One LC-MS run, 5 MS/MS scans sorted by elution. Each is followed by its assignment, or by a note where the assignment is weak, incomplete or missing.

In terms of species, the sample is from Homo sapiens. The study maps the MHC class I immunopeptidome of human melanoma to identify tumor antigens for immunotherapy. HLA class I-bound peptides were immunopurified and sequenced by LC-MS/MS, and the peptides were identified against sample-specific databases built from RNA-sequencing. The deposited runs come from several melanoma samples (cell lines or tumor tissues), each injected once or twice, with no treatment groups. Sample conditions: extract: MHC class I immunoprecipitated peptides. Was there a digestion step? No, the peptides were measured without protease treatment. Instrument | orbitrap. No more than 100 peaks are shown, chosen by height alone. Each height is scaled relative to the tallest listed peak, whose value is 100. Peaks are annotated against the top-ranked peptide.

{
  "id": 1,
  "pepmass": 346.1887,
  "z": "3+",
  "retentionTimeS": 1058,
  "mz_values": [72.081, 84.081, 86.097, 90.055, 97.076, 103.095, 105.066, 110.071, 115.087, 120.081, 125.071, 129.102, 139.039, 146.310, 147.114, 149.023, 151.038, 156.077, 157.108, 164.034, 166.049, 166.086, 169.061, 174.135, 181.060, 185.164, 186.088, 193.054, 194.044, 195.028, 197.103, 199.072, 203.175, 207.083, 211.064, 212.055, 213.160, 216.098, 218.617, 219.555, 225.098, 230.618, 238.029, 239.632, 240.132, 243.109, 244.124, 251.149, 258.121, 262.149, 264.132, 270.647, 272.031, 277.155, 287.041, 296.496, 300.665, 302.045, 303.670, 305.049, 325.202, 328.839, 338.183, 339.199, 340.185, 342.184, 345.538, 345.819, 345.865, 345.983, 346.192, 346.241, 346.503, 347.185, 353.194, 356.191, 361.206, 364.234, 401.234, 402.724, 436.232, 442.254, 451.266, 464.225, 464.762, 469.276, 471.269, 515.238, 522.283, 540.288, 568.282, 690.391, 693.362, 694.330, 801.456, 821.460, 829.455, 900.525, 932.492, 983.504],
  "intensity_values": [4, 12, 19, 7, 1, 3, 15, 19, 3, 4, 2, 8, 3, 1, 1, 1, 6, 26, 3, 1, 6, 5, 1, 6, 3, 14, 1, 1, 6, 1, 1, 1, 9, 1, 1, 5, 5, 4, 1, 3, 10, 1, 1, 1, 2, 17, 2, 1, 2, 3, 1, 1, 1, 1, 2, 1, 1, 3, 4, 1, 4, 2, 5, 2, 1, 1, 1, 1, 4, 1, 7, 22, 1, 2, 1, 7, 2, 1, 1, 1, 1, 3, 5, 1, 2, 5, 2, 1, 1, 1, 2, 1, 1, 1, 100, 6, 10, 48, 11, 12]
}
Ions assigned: 156.077: y1 +H, 243.109: y2 +S, 356.191: y3 +I, 469.276: y4 +L, 303.670: y5++ +H, 693.362: y6 +S, 821.460: y7 +K, 216.098: b2 +SQ, 568.282: b5 +KSH, 225.098: y2-H2O, 338.183: y3-H2O, 451.266: y4-H2O, 402.724: y7-NH3++, 932.492: y8-NH3, 199.072: b2-NH3, 540.288: a5, 340.185: precursor-H2O+++, 353.194: internal KSH, 364.234: internal HLI, 84.081: immonium K-NH3, 86.097: immonium L/I, 110.071: immonium H
Proposed sequence: SQKSHLISH - very strong, 99%
Elemental formula: C44H73N15O14
Share of listed intensity explained: 29%
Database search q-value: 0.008
Residues whose order the peaks leave open: S1-Q2

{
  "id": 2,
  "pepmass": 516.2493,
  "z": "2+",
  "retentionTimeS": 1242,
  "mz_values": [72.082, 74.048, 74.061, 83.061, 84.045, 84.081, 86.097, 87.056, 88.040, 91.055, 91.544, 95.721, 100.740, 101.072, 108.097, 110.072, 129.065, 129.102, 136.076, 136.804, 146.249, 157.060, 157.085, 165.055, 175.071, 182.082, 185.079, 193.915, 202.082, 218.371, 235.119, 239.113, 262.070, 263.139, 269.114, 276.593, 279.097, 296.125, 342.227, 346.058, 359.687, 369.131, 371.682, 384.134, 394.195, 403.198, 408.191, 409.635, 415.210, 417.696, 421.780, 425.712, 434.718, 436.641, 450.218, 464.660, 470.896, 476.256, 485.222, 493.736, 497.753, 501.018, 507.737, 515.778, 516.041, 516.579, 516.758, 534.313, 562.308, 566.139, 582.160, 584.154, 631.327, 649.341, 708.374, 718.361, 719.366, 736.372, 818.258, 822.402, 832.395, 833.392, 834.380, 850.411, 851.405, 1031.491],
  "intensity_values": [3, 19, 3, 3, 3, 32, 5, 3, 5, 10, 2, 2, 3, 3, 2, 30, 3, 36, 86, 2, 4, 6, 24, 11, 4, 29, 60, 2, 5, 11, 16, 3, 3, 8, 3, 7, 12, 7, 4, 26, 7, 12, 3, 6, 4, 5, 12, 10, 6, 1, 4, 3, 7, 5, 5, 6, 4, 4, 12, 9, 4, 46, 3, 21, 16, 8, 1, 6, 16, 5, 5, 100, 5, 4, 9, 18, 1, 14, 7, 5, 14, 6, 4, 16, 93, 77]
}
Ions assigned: 182.082: y1 +Y, 296.125: y2 +N, 342.227: b3 +RGK, 562.308: b5 +GY, 649.341: b6 +S, 736.372: b7 +S, 850.411: b8 +N, 425.712: b8++, 279.097: y2-NH3, 631.327: b6-H2O, 718.361: b7-H2O, 359.687: b7-H2O++, 832.395: b8-H2O, 534.313: a5, 708.374: a7, 507.737: precursor-NH3++, 1031.491: precursor, 84.081: immonium K-NH3, 87.056: immonium N, 136.076: immonium Y, 719.366: b7-H2O isotope, 833.392: b8-H2O isotope
Proposed sequence: RGKGYSSNY - strong, 85%
Elemental formula: C44H66N14O15
Share of listed intensity explained: 33%
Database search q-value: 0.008
Residues whose order the peaks leave open: R1-K3, G4-Y5

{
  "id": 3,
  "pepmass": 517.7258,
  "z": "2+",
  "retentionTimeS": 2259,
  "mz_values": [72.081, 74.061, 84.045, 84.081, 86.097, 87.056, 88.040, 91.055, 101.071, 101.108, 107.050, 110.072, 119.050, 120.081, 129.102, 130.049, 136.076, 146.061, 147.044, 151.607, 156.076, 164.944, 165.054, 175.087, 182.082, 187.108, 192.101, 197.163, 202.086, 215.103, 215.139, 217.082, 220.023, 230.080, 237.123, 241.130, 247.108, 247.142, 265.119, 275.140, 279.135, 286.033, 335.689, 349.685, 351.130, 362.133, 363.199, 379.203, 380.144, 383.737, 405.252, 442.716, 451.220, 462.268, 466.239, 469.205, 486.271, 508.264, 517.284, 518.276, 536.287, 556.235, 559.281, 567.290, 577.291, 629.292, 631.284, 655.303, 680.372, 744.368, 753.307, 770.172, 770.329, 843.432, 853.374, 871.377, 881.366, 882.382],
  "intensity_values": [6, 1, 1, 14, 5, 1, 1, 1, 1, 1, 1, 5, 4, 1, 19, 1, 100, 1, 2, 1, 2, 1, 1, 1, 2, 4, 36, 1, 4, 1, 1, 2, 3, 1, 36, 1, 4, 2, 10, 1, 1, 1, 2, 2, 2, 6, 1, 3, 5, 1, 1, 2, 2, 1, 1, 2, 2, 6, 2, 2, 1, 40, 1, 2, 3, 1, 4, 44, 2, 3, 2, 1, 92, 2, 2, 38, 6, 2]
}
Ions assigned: no ion series assigned
Proposed sequence: unassigned

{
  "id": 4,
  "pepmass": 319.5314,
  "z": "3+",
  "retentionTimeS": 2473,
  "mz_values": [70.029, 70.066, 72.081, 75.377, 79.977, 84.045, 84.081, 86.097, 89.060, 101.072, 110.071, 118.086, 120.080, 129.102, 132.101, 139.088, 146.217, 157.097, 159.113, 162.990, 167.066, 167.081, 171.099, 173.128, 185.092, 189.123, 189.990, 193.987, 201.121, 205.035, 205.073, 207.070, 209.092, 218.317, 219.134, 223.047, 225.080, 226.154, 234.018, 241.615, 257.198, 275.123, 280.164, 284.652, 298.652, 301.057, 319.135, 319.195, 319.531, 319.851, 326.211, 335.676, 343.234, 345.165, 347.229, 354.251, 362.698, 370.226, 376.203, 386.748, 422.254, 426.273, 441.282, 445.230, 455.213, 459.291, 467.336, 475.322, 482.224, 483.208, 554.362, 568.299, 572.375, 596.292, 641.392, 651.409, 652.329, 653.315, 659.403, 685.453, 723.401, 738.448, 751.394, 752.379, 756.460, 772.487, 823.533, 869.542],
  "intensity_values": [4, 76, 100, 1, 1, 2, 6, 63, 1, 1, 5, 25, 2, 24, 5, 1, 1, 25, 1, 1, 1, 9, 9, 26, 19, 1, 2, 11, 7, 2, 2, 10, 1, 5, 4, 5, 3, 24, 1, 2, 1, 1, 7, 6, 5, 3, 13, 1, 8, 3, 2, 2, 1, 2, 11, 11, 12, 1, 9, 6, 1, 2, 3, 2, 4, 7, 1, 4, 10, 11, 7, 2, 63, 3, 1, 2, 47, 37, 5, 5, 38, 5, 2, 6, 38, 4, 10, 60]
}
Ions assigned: no ion series assigned
Proposed sequence: no reliable match

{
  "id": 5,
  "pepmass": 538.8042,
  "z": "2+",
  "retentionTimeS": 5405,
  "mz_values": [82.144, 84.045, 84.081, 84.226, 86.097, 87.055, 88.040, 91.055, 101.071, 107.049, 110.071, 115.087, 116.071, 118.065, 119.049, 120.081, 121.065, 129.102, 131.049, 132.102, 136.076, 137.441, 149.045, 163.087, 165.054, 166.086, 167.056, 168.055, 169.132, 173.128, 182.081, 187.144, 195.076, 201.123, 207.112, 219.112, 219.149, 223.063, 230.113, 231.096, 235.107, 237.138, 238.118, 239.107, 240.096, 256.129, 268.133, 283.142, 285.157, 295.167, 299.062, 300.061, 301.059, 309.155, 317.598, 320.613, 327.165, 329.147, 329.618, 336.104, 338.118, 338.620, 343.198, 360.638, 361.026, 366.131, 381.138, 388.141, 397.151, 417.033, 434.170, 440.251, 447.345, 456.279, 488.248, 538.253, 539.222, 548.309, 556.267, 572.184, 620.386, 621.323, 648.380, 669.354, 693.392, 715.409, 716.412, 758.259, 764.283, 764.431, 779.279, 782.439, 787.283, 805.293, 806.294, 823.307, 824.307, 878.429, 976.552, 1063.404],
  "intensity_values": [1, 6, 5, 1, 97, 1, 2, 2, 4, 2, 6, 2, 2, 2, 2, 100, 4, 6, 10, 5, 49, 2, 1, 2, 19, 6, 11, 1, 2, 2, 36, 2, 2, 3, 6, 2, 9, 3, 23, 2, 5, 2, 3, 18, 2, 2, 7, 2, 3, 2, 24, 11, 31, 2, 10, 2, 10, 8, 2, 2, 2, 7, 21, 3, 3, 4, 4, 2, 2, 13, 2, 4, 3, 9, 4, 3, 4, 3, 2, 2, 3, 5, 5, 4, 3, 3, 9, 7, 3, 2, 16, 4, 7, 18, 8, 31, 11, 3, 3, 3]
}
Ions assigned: 182.081: y1 +Y, 295.167: y2 +L, 621.323: y6, 230.113: b2 +TQ, 343.198: b3 +I, 456.279: b4 +I, 782.439: b8, 693.392: b7-H2O, 764.431: b8-H2O, 238.118: internal PGT-H2O, 256.129: internal PGT, 327.165: internal PGTA, 440.251: internal PGTAL, 84.045: immonium Q-NH3, 86.097: immonium L/I, 101.071: immonium Q, 136.076: immonium Y
Proposed sequence: TQIIPGTALY - strong, 85%
Elemental formula: C50H81N11O15
Share of listed intensity explained: 33%
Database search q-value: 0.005
Residues whose order the peaks leave open: T1-Q2, P5-A8